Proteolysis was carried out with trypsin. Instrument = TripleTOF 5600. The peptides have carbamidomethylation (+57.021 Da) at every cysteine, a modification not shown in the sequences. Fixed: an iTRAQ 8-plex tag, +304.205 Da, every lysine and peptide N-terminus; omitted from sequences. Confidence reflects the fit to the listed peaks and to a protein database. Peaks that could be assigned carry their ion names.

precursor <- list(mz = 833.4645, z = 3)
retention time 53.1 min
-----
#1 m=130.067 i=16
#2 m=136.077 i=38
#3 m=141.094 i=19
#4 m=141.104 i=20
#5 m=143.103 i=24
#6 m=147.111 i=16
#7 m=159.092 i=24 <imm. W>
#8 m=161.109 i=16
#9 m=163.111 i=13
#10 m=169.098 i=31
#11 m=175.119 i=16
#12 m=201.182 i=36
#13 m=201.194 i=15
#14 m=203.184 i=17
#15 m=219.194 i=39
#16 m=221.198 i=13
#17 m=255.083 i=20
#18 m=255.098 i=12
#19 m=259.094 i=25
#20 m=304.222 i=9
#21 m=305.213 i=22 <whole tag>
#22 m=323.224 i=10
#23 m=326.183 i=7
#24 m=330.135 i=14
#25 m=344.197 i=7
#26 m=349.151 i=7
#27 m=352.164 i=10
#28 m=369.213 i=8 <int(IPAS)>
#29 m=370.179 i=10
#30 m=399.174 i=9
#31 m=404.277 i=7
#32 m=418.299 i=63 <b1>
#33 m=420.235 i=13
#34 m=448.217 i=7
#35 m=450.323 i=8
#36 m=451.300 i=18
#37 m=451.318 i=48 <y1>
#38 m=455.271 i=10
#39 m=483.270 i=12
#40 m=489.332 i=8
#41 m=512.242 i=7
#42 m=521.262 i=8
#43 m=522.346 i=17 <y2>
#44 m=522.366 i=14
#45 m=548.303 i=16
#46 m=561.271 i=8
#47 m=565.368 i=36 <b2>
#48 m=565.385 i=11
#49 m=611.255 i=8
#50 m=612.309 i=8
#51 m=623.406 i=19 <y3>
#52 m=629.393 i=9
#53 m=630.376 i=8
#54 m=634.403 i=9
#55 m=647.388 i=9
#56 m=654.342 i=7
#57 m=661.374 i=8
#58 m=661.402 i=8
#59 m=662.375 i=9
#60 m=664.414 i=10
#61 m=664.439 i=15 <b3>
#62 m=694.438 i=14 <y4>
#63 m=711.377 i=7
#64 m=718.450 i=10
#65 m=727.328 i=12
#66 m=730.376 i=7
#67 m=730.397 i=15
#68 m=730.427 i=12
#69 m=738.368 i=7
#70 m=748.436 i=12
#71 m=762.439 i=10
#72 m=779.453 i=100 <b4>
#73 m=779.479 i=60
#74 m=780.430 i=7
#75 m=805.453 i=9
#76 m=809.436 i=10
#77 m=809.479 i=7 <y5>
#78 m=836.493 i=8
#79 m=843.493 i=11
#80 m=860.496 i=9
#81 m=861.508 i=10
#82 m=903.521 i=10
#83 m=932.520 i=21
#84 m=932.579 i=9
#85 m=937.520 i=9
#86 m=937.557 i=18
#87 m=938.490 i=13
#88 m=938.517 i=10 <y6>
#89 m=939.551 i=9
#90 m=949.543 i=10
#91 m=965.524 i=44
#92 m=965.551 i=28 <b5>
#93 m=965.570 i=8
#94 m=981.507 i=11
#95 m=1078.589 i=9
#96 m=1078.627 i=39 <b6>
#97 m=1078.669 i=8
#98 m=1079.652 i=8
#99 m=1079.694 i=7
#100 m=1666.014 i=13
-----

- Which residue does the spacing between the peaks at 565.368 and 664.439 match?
  Taking the difference yields 99.071, in agreement with valine (V), residue mass 99.068.

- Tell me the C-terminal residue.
  It is lysine (K).

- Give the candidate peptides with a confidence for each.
  LFVDWIPASNLEDATAK
ID confidence: near certain, 99%

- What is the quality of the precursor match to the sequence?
  Error +1.5 ppm vs. calculated m/z 833.4632.

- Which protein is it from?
  CTP synthase (Ahy_A01g004014, A0A445EUK3), residues 377 to 393; number of other genes with the same peptide: 1.